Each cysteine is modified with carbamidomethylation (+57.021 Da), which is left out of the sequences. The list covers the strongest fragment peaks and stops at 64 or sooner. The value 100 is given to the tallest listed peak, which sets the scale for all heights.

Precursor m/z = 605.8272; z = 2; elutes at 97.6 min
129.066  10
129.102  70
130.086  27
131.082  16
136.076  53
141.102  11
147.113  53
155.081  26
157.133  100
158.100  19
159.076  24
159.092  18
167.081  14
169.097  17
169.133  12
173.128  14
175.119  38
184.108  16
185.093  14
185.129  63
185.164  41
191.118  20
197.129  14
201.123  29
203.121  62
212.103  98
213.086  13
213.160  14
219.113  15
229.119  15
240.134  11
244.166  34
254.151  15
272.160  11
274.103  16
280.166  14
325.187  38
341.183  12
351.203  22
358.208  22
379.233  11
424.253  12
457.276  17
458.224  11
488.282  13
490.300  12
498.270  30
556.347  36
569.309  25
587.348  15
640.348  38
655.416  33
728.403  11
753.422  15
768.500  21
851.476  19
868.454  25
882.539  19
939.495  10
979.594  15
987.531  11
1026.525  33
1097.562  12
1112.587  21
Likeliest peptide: LASADIAAFGFK
Probability: 99%
Modifications: none; Molecular formula: C57H87N13O16; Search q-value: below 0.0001; From protein: ORC1/DEAH AAA+ ATPase domain-containing protein (Rmet_1779, Q1LMG8); Residues the ladder does not order: G10-F11
What each peak is:
y1-18	129.102
y1-17	130.086
y1	147.113
a2	157.133
b2	185.129
a3	244.166
b3-18	254.151
b3	272.160
internal-SAD	274.103
b4-18	325.187
y3	351.203
b5	458.224
y4	498.270
y5	569.309
y6	640.348
y7	753.422
y8	868.454
y9	939.495
y10	1026.525
y11	1097.562

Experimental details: The analysed material came from Cupriavidus metallidurans CH34. Recorded for this sample: medium: Tris-buffered mineral salt medium with sodium gluconate. The enzyme used for digestion was trypsin. Spectra from Orbitrap Exploris 480, fragmentation method HCD.